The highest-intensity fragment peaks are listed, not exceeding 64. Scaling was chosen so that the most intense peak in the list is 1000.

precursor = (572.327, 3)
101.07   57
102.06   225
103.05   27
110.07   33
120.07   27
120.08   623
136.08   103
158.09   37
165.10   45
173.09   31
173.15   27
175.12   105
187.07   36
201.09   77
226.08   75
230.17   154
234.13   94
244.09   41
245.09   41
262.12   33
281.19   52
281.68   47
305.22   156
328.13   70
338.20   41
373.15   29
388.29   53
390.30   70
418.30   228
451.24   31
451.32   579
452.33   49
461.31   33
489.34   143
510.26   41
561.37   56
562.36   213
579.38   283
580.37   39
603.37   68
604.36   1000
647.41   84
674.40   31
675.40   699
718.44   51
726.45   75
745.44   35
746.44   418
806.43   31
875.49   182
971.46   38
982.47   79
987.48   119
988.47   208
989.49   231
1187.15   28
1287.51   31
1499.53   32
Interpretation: [+304.2071]-LADAAENFQK[+304.2071] (99%)
Mods: a TMTpro tag on the N-terminus and a TMTpro tag on K10
Chemical formula: C64[13C]14H125N15[15N]4O23
Calculated monoisotopic mass: 1713.9547 Da
Share of listed intensity explained: 74%
Species: Mus musculus
Precursor neutral mass: 1713.959 Da
Order not fixed by the main ion series: none
Fragment ions: y(1) 451.32 | y(2) 579.38 | y(3) 726.45 | b(1) 418.30 | b(2) 489.34 | b(3) 604.36 | b(4) 675.40 | b(5) 746.44 | b(6) 875.49 | y(2)-H2O 561.37 | y(2)-NH3 562.36 | y(2)-NH3²⁺ 281.68 | a(1) 390.30 | a(4) 647.41 | a(5) 718.44 | int(AE-CO) 173.09 | int(AD) 187.07 | int(AE) 201.09 | int(EN-H2O) 226.08 | int(NF-CO) 234.13 | int(EN) 244.09 | int(NF) 262.12 | Q immonium 101.07 | E immonium 102.06 | F immonium 120.08 | tag ion 305.22

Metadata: Sample: Mus musculus. Sample conditions: material: medial prefrontal cortex. The peptides result from digestion with trypsin. The instrument was Orbitrap Fusion Lumos.